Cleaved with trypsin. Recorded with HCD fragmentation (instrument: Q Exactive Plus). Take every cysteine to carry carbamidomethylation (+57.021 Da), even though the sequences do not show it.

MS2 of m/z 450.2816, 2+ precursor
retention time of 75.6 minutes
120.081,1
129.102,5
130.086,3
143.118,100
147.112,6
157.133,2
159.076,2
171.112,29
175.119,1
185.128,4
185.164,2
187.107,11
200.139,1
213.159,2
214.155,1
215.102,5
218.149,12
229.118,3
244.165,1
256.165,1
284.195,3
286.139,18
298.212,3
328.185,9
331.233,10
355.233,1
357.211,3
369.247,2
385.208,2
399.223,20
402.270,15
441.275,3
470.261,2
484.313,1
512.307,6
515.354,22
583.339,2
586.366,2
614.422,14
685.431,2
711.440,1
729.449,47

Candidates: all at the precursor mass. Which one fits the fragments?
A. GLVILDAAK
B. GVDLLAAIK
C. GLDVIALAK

C, sequence GLDVIALAK.

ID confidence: near certain
Fragment ions:
143.118	a2
729.449	y7
171.112	b2
515.354	y5
399.223	int(DVIA)
286.139	b3
402.270	y4
614.422	y6
218.149	y2
187.107	int(DV-CO)
331.233	y3
328.185	int(LDV)
147.112	y1
215.102	int(DV)
129.102	y1-H2O
185.128	int(IA)
284.195	int(VIA)
298.212	int(IAL)
130.086	y1-NH3
441.275	precursor-H2O++
229.118	int(LD)
357.211	a4
185.164	int(VI-CO)
369.247	int(IALA)
157.133	int(IA-CO)
385.208	b4
213.159	int(VI)
256.165	int(ALA)
200.139	y2-H2O
711.440	y7-H2O